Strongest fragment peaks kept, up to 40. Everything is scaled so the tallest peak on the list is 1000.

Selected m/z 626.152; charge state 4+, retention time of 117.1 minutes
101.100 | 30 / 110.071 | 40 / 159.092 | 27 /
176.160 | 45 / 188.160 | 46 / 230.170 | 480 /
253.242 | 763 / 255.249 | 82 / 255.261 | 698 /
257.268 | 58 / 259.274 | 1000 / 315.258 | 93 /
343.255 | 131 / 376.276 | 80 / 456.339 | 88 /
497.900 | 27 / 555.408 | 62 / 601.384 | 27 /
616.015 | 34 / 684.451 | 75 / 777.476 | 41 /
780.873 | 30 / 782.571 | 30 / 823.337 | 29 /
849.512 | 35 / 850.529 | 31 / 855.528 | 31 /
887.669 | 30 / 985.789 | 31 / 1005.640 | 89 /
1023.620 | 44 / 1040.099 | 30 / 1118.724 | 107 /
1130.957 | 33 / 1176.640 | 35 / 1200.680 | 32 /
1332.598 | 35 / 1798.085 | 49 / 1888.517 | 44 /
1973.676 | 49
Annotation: 376.276 = y1, 1005.640 = y5, 1118.724 = y6, 343.255 = b1, 456.339 = b2, 555.408 = b3, 684.451 = b4, 315.258 = a1, 230.170 = whole tag
Candidate peptides: {"[+229.1629]-ILVENK[+229.1629]DILASNK[+229.1629]K[+229.1629]": 0.99}
Mods: a TMT 6/10/11-plex tag on the N-terminus, a TMT 6/10/11-plex tag on K6, a TMT 6/10/11-plex tag on K13 and a TMT 6/10/11-plex tag on K14 | Elemental formula: C102[13C]16H205N23[15N]4O30 | Calculated monoisotopic mass: 2500.5764 Da | Intensity explained: 26% | Bond coverage: 7 of 13 | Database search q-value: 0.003 | Source protein: Kinesin-like protein (MGAL_10B032452, A0A8B6EJE5) | Location: 629-642 | Species: Mytilus galloprovincialis | Precursor neutral mass: 2500.579 Da | Residues the ladder does not order: N5-I8, A10-K13

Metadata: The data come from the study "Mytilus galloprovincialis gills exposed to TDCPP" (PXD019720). Taxonomy: Mytilus galloprovincialis. Sample conditions: run type: fraction series; material: gills; mixed conditions: control, solvent control (acetone) and TDCPP 10 µg/L at 7 and 28 days; extract: high pH reversed-phase peptide fraction; fraction: fraction 7. The digest was prepared with trypsin. The peptides were measured on LTQ Orbitrap Elite.